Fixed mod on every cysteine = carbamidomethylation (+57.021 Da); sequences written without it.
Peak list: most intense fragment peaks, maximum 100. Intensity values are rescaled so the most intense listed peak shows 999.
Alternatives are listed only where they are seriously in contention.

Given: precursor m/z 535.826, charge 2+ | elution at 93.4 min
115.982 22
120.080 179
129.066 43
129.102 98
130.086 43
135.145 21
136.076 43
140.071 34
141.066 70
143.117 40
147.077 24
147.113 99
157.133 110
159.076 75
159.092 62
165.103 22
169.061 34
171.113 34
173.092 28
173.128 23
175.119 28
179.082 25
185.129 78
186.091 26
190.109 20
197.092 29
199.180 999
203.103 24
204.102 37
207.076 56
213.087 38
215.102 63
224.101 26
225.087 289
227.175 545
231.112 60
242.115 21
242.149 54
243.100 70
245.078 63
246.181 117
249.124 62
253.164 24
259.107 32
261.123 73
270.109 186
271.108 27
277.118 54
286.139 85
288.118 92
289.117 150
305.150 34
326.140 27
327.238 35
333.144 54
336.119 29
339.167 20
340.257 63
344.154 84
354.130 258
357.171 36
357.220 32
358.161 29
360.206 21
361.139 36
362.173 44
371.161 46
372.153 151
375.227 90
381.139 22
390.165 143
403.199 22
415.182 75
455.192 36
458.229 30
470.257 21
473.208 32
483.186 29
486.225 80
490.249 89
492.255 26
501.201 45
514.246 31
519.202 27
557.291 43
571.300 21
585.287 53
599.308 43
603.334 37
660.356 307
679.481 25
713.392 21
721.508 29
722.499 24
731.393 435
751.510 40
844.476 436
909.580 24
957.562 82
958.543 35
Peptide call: LLLAGLDEVK - very strong, 99%
PTMs: none; Molecular formula: C49H87N11O15; Explained intensity: 51%; Bond coverage: 9 of 9; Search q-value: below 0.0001; Species: Cupriavidus metallidurans; Observed mass: 1069.637 Da; Residues the ladder does not order: none
What each peak is: 129.066 int. AG, 129.102 y1-18, 130.086 y1-17, 143.117 int. GL-28, 147.113 y1, 157.133 int. LA-28, 171.113 int. GL, 185.129 int. LA, 199.180 a2, 227.175 b2, 242.149 int. LAG, 245.078 int. DE, 246.181 y2, 286.139 int. GLD, 340.257 b3, 358.161 int. LDE, 375.227 y3, 415.182 int. GLDE, 490.249 y4, 603.334 y5, 660.356 y6, 731.393 y7, 844.476 y8, 957.562 y9

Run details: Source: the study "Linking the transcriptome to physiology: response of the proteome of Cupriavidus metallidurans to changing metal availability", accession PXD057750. organism=Cupriavidus metallidurans CH34. Recorded for this sample: medium: Tris-buffered mineral salt medium with sodium gluconate. The proteins were cleaved with trypsin. The spectra come from Orbitrap Exploris 480, and fragmentation was by HCD.